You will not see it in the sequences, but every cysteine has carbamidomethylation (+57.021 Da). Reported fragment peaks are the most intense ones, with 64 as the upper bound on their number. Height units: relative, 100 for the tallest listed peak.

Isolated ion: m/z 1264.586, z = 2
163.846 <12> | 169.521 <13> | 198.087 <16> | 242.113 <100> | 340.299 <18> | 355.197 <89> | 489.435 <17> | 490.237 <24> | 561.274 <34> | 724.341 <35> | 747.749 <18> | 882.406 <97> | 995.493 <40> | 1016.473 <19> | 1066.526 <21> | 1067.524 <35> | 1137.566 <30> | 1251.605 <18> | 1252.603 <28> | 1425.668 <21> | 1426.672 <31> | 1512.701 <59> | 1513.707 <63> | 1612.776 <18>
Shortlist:
1) [Delta:H(2)C(2)]-TNIFADDNVSSSNAALGTYASNNR - 75%
2) another sequence or form - 25%
Matched peaks:
163.846 <12> [none] | 169.521 <13> [none] | 198.087 <16> [none] | 242.113 <100> [b2] | 340.299 <18> [none] | 355.197 <89> [b3] | 489.435 <17> [none] | 490.237 <24> [y4] | 561.274 <34> [y5] | 724.341 <35> [y6] | 747.749 <18> [none] | 882.406 <97> [y8] | 995.493 <40> [y9] | 1016.473 <19> [b9] | 1066.526 <21> [y10] | 1067.524 <35> [none] | 1137.566 <30> [y11] | 1251.605 <18> [y12] | 1252.603 <28> [none] | 1425.668 <21> [y14] | 1426.672 <31> [y14 iso1] | 1512.701 <59> [y15] | 1513.707 <63> [y15 iso1] | 1612.776 <18> [none]

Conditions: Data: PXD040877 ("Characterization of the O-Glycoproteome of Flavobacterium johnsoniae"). Source organism: Flavobacterium johnsoniae UW101. Recorded for this sample: strain: UW101; extract: SDS-PAGE gel bands, trypsin digest. Protease: trypsin. The peptides were measured on Orbitrap Fusion Lumos.